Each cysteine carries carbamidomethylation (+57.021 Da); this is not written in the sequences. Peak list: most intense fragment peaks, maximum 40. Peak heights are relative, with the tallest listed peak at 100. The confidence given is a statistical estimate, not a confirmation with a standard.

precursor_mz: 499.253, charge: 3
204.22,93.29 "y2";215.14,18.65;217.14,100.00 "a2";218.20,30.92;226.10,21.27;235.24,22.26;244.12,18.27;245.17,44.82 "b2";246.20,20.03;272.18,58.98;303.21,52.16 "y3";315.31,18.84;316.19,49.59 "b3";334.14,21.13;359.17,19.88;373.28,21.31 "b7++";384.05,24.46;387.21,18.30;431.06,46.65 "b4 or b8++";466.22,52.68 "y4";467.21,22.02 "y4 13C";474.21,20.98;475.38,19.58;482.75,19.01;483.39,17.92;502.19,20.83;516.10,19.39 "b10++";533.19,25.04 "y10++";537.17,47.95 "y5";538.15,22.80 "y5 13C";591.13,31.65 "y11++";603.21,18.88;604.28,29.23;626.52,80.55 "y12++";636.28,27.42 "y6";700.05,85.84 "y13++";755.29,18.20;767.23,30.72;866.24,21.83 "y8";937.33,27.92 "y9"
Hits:
1) PFADKADDVAYVGK [99%]
Formula: C68H102N16O22 | Matched intensity: 64% | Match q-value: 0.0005 | Measured neutral mass: 1494.737 Da | Order taken from the database: G13-K14

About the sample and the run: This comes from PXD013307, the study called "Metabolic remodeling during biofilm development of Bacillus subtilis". The specimen is from Bacillus subtilis subsp. subtilis NCIB 3610 = ATCC 6051 = DSM 10. Sample details: strain: NCIB 3610; material: pellicle biofilm cells; time: 32 h. The digest was prepared with trypsin. The data were collected using HCD fragmentation. Fragments were measured at unit resolution, so match them within 0.5 m/z.